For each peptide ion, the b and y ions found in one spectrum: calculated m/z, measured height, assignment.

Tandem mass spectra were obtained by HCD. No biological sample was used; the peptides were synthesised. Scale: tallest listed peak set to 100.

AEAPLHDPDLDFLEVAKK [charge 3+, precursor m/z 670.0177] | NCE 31
147.113   12 <y1+>
201.087   100 <b2+>
272.124   18 <b3+>
275.208   13 <y2+>
344.224   6 <y6++>
346.245   18 <y3+>
369.177   3 <b4+>
417.758   11 <y7++>
445.313   22 <y4+>
473.717   2 <b9++>
475.271   6 <y8++>
530.259   3 <b10++>
531.813   7 <y9++>
574.356   41 <y5+>
587.772   9 <b11++>
619.320   4 <b6+>
637.853   12 <y11++>
661.307   7 <b12++>
687.440   39 <y6+>
695.367   4 <y12++>
734.347   16 <b7+>
763.896   29 <y13++>
820.438   6 <y14++>
831.400   2 <b8+>
834.508   25 <y7+>
868.965   40 <y15++>
904.483   48 <y16++>
946.427   17 <b9+>
949.535   26 <y8+>
969.004   3 <y17++>
1059.510   3 <b10+>
1062.619   6 <y9+>
1174.537   21 <b11+>
1177.646   2 <y10+>
1274.699   24 <y11+>
1321.606   7 <b12+>
1389.726   7 <y12+>

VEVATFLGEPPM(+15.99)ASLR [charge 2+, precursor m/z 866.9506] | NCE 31
175.119   4 <y1+>
229.118   37 <b2+>
288.203   2 <y2+>
328.187   19 <b3+>
375.235   3 <y3+>
399.224   7 <b4+>
500.271   5 <b5+>
647.340   7 <b6+>
690.360   5 <y6+>
760.424   3 <b7+>
787.413   100 <y7+>
817.445   2 <b8+>
916.456   12 <y8+>
946.488   2 <b9+>
973.477   74 <y9+>
1086.561   32 <y10+>
1233.630   17 <y11+>
1334.677   15 <y12+>
1405.714   6 <y13+>
1504.783   1 <y14+>

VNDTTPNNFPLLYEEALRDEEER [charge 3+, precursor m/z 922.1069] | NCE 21
214.119   6 <b2+>
329.146   6 <b3+>
430.193   6 <b4+>
531.241   14 <b5+>
881.436   6 <y14++>
954.971   4 <y15++>
1011.992   2 <y16++>
1069.013   1 <y17++>
1117.540   100 <y18++>
1168.064   15 <y19++>
1218.588   7 <y20++>
1276.101   9 <y21++>

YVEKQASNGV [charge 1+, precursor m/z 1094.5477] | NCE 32
263.139   63 <b2+>
289.151   4 <y3+>
392.182   45 <b3+>
447.220   3 <y5+>
520.277   22 <b4+>
575.278   11 <y6+>
648.335   100 <b5+>
703.373   38 <y7+>
719.372   58 <b6+>
806.404   17 <b7+>
832.416   23 <y8+>
920.447   13 <b8+>
977.469   6 <b9+>

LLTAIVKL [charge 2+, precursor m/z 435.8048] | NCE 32
132.102   11 <y1+>
227.175   50 <b2+>
260.197   100 <y2+>
328.223   9 <b3+>
359.265   47 <y3+>
370.257   10 <b7++>
399.260   16 <b4+>
472.349   21 <y4+>
543.386   24 <y5+>
644.434   73 <y6+>
739.508   7 <b7+>
757.518   15 <y7+>

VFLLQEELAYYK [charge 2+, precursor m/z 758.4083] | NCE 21
147.113   11 <y1+>
247.144   100 <b2+>
310.176   28 <y2+>
360.228   90 <b3+>
473.239   33 <y3+>
473.312   29 <b4+>
522.256   8 <y8++>
544.277   23 <y4+>
578.798   9 <y9++>
601.371   15 <b5+>
635.340   47 <y10++>
657.361   11 <y5+>
708.874   20 <y11++>
730.413   8 <b6+>
786.403   18 <y6+>
859.456   7 <b7+>
915.446   46 <y7+>
972.540   8 <b8+>
1043.504   85 <y8+>
1156.589   63 <y9+>
1206.641   9 <b10+>
1269.672   51 <y10+>
1369.704   4 <b11+>
1416.741   3 <y11+>

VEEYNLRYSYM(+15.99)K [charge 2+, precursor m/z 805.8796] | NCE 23
229.118   17 <b2+>
294.148   17 <y2+>
627.303   33 <y9++>
691.824   100 <y10++>
756.345   33 <y11++>
1317.611   17 <b10+>

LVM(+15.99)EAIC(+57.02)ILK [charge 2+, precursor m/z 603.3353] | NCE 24
147.113   8 <y1+>
213.160   38 <b2+>
260.197   8 <y2+>
360.195   18 <b3+>
373.281   4 <y3+>
489.238   6 <b4+>
497.259   100 <y8++>
533.312   20 <y4+>
546.793   27 <y9++>
560.275   9 <b5+>
646.396   19 <y5+>
673.359   7 <b6+>
717.433   21 <y6+>
833.390   3 <b7+>
846.475   38 <y7+>
946.474   4 <b8+>
993.511   94 <y8+>
1059.558   4 <b9+>
1092.579   3 <y9+>

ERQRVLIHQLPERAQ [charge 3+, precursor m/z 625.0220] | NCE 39
147.076   35 <y1+>
218.114   6 <y2+>
285.659   15 <b4++>
286.151   7 <b2+>
300.659   5 <y5++>
335.193   4 <b5++>
374.215   16 <y3+>
391.735   11 <b6++>
414.210   1 <b3+>
448.277   7 <b7++>
489.759   10 <y8++>
516.807   45 <b8++>
570.311   3 <b4+>
580.836   40 <b9++>
600.310   100 <y5+>
637.378   23 <b10++>
669.379   3 <b5+>
685.904   3 <b11++>
713.394   51 <y6+>
730.428   2 <y12++>
750.426   12 <b12++>
782.463   2 <b6+>
794.458   6 <y13++>
841.453   41 <y7+>
895.547   7 <b7+>
978.512   18 <y8+>
1091.596   3 <y9+>

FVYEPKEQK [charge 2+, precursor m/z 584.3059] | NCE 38
147.113   7 <y1+>
247.144   29 <b2+>
275.171   10 <y2+>
315.184   4 <y5++>
404.214   15 <y3+>
410.207   3 <b3+>
461.237   2 <y7++>
532.309   10 <y4+>
539.250   1 <b4+>
629.362   100 <y5+>
758.404   8 <y6+>
921.468   24 <y7+>
1020.536   3 <y8+>

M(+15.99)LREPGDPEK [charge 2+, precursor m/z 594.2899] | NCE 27
147.113   12 <y1+>
373.208   100 <y3+>
546.270   6 <b4+>
642.309   6 <y6+>
815.372   88 <b7+>
1041.467   12 <b9+>